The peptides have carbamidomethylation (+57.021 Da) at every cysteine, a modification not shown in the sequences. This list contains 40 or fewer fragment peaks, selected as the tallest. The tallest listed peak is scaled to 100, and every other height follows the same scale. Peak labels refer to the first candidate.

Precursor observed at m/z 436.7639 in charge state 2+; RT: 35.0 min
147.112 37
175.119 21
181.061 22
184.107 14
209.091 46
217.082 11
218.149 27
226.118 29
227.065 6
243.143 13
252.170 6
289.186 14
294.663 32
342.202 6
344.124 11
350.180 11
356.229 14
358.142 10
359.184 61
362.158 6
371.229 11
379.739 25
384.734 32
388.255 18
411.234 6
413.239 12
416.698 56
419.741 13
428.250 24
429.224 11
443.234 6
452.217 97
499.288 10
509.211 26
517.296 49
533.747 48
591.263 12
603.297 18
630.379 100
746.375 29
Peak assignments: y1 147.112, y2 218.149, b2-NH3 226.118, b2 243.143, y3 289.186, internal-LEV 342.202, b3 356.229, y4-NH3 371.229, y7^2+ 379.739, y4 388.255, internal-LEVA 413.239, precursor-NH3^2+ 428.250, y5-H2O 499.288, y5 517.296, y6 630.379
Rank 1: NKLEVAAK (almost certain, 99%)
Mods: none
Share of listed intensity explained: 39%
Source protein: Large ribosomal subunit protein uL2 (rplB, Q6MJ17)
Species: Bdellovibrio bacteriovorus
Measured neutral mass: 871.513 Da

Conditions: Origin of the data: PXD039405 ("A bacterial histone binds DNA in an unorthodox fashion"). Recorded for this sample: organism: Bdellovibrio bacteriovorus; material: cells; extract: whole cell extract; method: Q Exactive, HCD, 120 min gradient. Cleaved with trypsin. For these spectra the fragmentation method was HCD.